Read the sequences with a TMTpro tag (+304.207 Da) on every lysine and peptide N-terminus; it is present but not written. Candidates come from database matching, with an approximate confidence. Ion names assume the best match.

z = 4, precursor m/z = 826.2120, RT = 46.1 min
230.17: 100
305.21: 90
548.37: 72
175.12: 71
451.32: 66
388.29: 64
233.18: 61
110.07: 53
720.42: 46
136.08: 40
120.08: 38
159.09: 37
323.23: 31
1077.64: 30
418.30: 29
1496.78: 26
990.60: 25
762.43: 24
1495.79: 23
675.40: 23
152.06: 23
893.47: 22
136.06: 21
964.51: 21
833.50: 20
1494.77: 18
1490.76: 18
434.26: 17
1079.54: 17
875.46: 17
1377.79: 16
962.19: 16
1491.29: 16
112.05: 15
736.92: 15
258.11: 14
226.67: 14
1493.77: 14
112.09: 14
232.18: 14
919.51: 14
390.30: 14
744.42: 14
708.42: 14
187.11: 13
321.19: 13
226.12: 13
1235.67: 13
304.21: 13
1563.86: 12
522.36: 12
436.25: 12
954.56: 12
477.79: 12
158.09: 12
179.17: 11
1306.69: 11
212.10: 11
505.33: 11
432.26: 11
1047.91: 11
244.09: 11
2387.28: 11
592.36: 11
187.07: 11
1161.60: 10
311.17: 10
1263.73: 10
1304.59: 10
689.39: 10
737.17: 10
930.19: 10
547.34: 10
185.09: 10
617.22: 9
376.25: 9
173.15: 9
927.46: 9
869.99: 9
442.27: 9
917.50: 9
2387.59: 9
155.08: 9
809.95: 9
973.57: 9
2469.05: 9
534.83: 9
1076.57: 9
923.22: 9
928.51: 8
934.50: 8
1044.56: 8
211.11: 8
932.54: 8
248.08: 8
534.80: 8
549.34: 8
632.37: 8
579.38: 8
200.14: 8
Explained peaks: 175.12 is y1 | 304.21 is y2++ | 990.60 is y7 | 1077.64 is y8 | 1263.73 is y10 | 632.37 is y10++ | 1377.79 is y11 | 689.39 is y11++ | 1563.86 is y12 | 962.19 is y22+++ | 418.30 is b1 | 505.33 is b2 | 592.36 is b3 | 720.42 is b4 | 833.50 is b5 | 1306.69 is b10 | 869.99 is b11++ | 158.09 is y1-NH3 | 973.57 is b7-H2O | 390.30 is a1 | 258.11 is internal AGE | 112.09 is imm R-NH3 | 159.09 is imm W | 305.21 is cleaved tag
Putative peptide: LSSQISAGEEKWNSVSPASAGKR (firm)
Modified residues: only the fixed ones; Chemical formula: C125[13C]21H240N34[15N]6O45; Monoisotopic mass: 3300.8248 Da; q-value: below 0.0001; From protein: Protein LYRIC (MTDH, Q86UE4); Residues: 293-315; Measured neutral mass: 3300.819 Da; Order taken from the database: S6-E10, S14-V15, P17-G21

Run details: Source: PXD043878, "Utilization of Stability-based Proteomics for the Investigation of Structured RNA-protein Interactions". The sample material stems from Homo sapiens. Protease for the digest: trypsin. Spectra were acquired by HCD fragmentation; the instrument was Orbitrap Exploris 480.